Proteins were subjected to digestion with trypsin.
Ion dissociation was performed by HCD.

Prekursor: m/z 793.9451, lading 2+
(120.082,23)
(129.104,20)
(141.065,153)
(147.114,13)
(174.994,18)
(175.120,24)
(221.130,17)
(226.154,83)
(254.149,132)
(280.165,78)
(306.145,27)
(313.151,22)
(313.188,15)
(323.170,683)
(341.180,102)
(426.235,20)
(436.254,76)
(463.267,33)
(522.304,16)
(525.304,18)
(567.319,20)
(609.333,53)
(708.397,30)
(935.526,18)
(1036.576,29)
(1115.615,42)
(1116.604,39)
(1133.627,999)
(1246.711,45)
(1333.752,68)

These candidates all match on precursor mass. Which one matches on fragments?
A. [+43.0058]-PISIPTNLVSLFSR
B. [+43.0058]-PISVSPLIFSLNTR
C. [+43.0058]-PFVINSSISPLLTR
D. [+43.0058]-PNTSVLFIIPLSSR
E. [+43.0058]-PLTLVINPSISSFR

A: [+43.0058]-PISIPTNLVSLFSR.

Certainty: secure
Ions assigned: y1 at 175.12, y4 at 522.30, y5 at 609.33, y6 at 708.40, y8 at 935.53, y9 at 1036.58, y10 at 1133.63, y10 2+ at 567.32, y11 at 1246.71, y12 at 1333.75, b1 at 141.07, b2 at 254.15, b3 at 341.18, y10-H2O at 1115.62, y10-NH3 at 1116.60, b3-H2O at 323.17, b4-H2O at 436.25, a2 at 226.15, a3 at 313.19, PTN internal at 313.15, IPTN internal at 426.24, PTNLV internal at 525.30, Imm-F at 120.08